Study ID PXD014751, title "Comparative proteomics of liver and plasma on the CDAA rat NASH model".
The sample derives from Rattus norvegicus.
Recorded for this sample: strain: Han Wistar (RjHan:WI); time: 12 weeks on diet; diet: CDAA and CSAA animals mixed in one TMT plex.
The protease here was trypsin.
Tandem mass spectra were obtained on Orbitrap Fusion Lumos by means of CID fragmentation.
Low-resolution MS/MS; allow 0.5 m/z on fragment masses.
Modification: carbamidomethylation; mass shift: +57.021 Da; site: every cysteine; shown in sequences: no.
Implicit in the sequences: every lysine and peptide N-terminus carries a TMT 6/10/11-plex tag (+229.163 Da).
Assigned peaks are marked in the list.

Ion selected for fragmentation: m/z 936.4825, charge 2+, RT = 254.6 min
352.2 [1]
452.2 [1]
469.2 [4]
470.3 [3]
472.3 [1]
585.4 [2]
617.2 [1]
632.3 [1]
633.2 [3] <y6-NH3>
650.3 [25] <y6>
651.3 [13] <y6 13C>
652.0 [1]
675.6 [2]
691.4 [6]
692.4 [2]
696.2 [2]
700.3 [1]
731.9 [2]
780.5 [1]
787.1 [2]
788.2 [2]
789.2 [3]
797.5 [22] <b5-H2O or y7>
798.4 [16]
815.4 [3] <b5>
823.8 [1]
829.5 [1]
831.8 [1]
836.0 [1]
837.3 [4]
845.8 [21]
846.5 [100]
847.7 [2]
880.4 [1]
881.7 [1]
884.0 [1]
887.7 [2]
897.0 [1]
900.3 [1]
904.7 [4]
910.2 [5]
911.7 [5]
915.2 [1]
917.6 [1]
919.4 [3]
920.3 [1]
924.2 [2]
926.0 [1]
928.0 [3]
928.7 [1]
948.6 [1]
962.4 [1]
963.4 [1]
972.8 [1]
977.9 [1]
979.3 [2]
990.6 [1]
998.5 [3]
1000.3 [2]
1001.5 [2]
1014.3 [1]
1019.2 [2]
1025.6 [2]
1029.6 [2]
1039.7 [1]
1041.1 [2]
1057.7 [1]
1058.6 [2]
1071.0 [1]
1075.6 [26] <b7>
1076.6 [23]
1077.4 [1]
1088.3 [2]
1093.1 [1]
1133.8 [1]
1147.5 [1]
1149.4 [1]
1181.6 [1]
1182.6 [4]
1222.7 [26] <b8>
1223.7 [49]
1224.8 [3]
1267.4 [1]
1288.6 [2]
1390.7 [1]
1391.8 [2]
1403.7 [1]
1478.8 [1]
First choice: ELIDDFIFPASNVY [0.99]
Chemical formula: C86[13C]4H131N16[15N]O26; Calculated mass: 1870.9556 Da; Matched intensity: 25%; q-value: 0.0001; Taxon: Rattus norvegicus; Precursor neutral mass: 1870.950 Da; Termini: one end was not made by the enzyme; Residues whose order the peaks leave open: E1-D5, F6-I7, P9-Y14